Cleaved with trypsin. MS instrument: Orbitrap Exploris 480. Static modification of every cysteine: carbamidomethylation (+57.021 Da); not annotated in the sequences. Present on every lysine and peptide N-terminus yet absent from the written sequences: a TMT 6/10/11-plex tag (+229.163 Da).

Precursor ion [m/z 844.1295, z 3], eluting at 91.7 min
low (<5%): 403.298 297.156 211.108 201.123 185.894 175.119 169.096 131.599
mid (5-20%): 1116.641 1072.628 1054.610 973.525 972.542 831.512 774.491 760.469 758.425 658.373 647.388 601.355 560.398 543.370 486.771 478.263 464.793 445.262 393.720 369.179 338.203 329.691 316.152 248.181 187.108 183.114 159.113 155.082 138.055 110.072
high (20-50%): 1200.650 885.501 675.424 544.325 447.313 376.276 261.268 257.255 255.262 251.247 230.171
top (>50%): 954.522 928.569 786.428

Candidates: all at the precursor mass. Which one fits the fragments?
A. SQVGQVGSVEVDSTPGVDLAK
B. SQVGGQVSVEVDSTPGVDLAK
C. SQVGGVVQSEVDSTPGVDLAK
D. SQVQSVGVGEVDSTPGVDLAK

SQVGGQVSVEVDSTPGVDLAK, option B.

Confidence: near certain, 99%
Identified fragments:
internal-PG: 155.082
internal-VS-CO: 159.113
internal-VS-H2O: 169.096
internal-VS: 187.108
tag ion: 230.171
internal-SVE: 316.152
internal-PGVD: 369.179
y1: 376.276
b2: 445.262
y2: 447.313
y7++: 464.793
y3-NH3: 543.370
b3: 544.325
y3: 560.398
b4: 601.355
b5: 658.373
y4: 675.424
y5: 774.491
b6: 786.428
y6: 831.512
b7: 885.501
y7: 928.569
b8-H2O: 954.522
b8: 972.542
y9: 1116.641
b10: 1200.650